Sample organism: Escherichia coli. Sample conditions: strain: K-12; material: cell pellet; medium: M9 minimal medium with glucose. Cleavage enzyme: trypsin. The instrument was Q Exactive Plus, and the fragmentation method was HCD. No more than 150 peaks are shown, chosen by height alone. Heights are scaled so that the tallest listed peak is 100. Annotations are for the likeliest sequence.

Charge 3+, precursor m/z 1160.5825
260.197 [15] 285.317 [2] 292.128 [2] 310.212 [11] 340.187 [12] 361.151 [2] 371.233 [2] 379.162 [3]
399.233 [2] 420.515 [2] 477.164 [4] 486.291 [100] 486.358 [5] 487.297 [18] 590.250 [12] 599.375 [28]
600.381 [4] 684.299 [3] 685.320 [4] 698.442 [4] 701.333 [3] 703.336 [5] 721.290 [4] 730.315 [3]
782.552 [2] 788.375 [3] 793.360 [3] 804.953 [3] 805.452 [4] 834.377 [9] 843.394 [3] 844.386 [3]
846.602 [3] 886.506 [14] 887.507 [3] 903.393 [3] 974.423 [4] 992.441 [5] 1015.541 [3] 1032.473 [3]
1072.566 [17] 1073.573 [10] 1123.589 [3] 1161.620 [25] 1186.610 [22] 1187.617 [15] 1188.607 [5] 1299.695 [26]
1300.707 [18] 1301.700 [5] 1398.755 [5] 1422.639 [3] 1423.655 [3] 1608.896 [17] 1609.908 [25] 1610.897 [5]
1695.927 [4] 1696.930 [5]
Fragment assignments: 260.197 (y2+ +LK) | 486.291 (y4+ +PE) | 599.375 (y5+ +L) | 698.442 (y6+ +V) | 886.506 (y8+ +GM) | 1015.541 (y9+ +E) | 1072.566 (y10+ +G) | 1186.610 (y11+ +N) | 1299.695 (y12+ +L) | 1398.755 (y13+ +V) | 1608.896 (y15+ +PL) | 804.953 (y15++) | 1695.927 (y16+ +S) | 590.250 (b5+) | 703.336 (b6+ +L) | 834.377 (b7+ +M) | 992.441 (b9+ +SA) | 1422.639 (b13+) | 371.233 (y3-H2O+) | 685.320 (b6-H2O+) | 903.393 (b8-H2O+) | 974.423 (b9-H2O+) | 292.128 (internal-QY) | 310.212 (internal-PLV) | 340.187 (internal-LPE) | 361.151 (internal-QYS-H2O) | 379.162 (internal-QYS) | 477.164 (internal-TDEM) | 487.297 (y4+ isotope) | 600.381 (y5+ isotope) | 805.452 (y15++ isotope) | 887.507 (y8+ isotope) | 1073.573 (y10+ isotope) | 1187.617 (y11+ isotope) | 1300.707 (y12+ isotope) | 1301.700 (y12+ 2nd isotope) | 1609.908 (y15+ isotope) | 1696.930 (y16+ isotope)
Candidate peptides:
#1 ITDEMLMSASETLAQYSPLVLNGEGMVLPELK [very strong, 99%]
Mods: none
Monoisotopic mass: 3478.7285 Da
Precursor mass error: -0.8 ppm
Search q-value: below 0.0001
Protein match: NAD-dependent malic enzyme (maeA, P26616)
Location: 482-513
Species: Escherichia coli
Neutral mass: 3478.726 Da
Residues whose order the peaks leave open: I1-M5, S8-A9, S10-L13, A14-Y16, P18-L19, G25-M26, P29-E30, L31-K32